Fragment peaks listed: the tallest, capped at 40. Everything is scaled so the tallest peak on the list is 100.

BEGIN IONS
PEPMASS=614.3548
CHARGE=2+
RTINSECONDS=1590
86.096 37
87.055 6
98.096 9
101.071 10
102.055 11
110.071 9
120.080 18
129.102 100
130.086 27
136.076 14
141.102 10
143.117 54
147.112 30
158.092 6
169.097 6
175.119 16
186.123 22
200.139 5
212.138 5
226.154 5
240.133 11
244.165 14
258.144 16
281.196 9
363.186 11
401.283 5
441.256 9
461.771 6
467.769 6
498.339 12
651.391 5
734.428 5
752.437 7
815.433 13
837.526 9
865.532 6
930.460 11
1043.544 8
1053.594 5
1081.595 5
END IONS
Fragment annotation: 147.112: y(1) +K; 363.186: y(3) +SE; 441.256: b(3) +[+57.0215]-LNR; 651.391: b(5) +PL; 752.437: b(6) +T; 1081.595: b(9) +LSE; 129.102: y(1)-18; 130.086: y(1)-17; 258.144: y(2)-18; 734.428: b(6)-18; 143.117: a(1); 86.096: imm(L/I); 87.055: imm(N); 102.055: imm(E)
ID: [+57.0215]-LNRPLTLSEK
Estimated probability: 0.55
Other candidates: -

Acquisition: The proteins had been digested by trypsin. Fragmentation was done with HCD.